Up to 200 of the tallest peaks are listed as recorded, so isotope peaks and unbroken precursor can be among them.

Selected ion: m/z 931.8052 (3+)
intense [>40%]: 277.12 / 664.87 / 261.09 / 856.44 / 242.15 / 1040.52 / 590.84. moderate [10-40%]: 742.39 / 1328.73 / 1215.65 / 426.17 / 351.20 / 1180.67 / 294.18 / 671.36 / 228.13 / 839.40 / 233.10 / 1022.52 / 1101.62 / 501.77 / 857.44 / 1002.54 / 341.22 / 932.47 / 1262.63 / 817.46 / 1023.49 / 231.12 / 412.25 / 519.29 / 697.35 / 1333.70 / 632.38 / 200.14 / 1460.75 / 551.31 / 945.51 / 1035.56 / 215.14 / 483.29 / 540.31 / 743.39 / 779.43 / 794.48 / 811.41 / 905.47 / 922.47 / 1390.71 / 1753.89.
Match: LQVAAGMANPSPPVGPALGQQGVNIMEF - 0.90
Modifications: none
Precursor error: -1.9 ppm
Matched intensity: 59%
Cleavages seen: 12 of 27
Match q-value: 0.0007
Neutral mass: 2792.394 Da
Specificity: one end was not made by the enzyme
Residues the ladder does not order: L1-Q2, P10-S11, P12-V14, P16-I25, M26-F28
Explained peaks: int. QV-CO = 200.14 | int. QV = 228.13 | int. ME-CO = 233.10 | b2 = 242.15 | int. ME = 261.09 | y2-H2O = 277.12 | int. PPV = 294.18 | b3 = 341.22 | int. PPVG = 351.20 | b4 = 412.25 | y3 = 426.17 | b5 = 483.29 | int. PPVGPA = 519.29 | b6 = 540.31 | b7 = 671.36 | b8 = 742.39 | b8 isotope = 743.39 | b9-NH3 = 839.40 | b9 = 856.44 | b9 isotope = 857.44 | b11-H2O = 1022.52 | b11-NH3 = 1023.49 | b11 = 1040.52 | b14 = 1333.70 | b15 = 1390.71 | y17 = 1753.89

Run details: Proteins were subjected to digestion with trypsin. These spectra were measured on Q Exactive.